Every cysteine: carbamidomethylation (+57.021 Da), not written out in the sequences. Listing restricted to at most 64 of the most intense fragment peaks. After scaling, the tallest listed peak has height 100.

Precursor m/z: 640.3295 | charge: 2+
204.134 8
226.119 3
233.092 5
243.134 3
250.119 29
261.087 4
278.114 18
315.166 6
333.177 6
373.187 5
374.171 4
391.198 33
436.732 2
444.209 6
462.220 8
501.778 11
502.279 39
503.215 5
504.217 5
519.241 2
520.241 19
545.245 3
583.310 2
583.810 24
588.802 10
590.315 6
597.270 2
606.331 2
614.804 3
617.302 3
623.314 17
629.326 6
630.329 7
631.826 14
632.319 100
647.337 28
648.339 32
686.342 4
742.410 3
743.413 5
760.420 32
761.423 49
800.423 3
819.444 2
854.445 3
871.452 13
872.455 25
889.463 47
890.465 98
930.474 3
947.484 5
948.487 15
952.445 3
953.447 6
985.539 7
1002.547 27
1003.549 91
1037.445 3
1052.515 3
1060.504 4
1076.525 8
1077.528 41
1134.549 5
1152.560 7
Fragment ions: [(204.134, "y2"), (333.177, "y3"), (462.220, "y4"), (590.315, "y5"), (647.337, "y6"), (760.420, "y7"), (889.463, "y8"), (1002.547, "y9"), (501.778, "y9^2"), (583.310, "y10^2"), (278.114, "b2"), (391.198, "b3"), (520.241, "b4"), (947.484, "b8"), (1076.525, "b9"), (315.166, "y3-18"), (444.209, "y4-18"), (629.326, "y6-18"), (742.410, "y7-18"), (871.452, "y8-18"), (261.087, "b2-17"), (373.187, "b3-18"), (374.171, "b3-17"), (503.215, "b4-17"), (250.119, "a2")]
Candidates, best first:
#1 NYIEIGKEEGK (99%)
Molecular formula: C56H90N14O20 | Precursor mass error: -0.9 ppm | Bond coverage: 9 of 10 | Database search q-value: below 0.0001 | Neutral mass: 1278.644 Da | Residues the ladder does not order: G10-K11

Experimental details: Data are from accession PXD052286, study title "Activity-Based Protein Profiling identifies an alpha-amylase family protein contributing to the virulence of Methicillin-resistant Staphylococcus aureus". Organism: Staphylococcus aureus. Sample details: strain: USA300 JE2; material: cells; medium: tryptic soy agar with 100 mM MgCl2; time: 24 h growth; extract: streptavidin enrichment of probe-labelled proteins. The peptides come from proteins digested with trypsin. Fragmentation by CID; spectra measured on LTQ Orbitrap.